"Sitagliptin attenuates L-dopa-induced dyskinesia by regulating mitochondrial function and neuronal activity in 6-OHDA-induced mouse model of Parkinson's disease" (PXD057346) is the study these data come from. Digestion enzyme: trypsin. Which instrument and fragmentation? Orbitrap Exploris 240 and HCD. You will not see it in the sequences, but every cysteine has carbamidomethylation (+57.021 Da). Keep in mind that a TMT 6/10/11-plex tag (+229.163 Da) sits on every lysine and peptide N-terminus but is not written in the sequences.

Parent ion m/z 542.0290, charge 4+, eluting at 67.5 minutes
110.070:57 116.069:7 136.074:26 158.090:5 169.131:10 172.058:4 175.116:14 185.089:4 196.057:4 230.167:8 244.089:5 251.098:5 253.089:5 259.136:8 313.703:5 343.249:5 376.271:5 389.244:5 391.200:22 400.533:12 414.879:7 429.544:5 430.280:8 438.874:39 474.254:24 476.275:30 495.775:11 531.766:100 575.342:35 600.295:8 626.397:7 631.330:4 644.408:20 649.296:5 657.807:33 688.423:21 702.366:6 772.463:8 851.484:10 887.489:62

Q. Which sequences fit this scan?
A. DRFAIDDHDYLVSLTR 99%

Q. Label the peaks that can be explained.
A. {"110.070": "imm H", "136.074": "imm Y", "158.090": "y1-NH3", "175.116": "y1", "230.167": "whole tag", "253.089": "int. DH", "259.136": "y2-NH3", "389.244": "y3", "400.533": "b8(3+)", "438.874": "b9(3+)", "474.254": "b6(2+)", "476.275": "y4", "531.766": "b7(2+)", "575.342": "y5", "600.295": "b8(2+)", "631.330": "b3-NH3", "649.296": "b9-NH3(2+)", "657.807": "b9(2+)", "688.423": "y6", "702.366": "b4-NH3", "851.484": "y7"}

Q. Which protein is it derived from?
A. Phosphatidylinositol 5-phosphate 4-kinase type-2 gamma (Pip4k2c, Q91XU3), residues 113 to 128.

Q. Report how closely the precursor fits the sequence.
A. The m/z calculates to 542.0352, so the error is -11.4 ppm.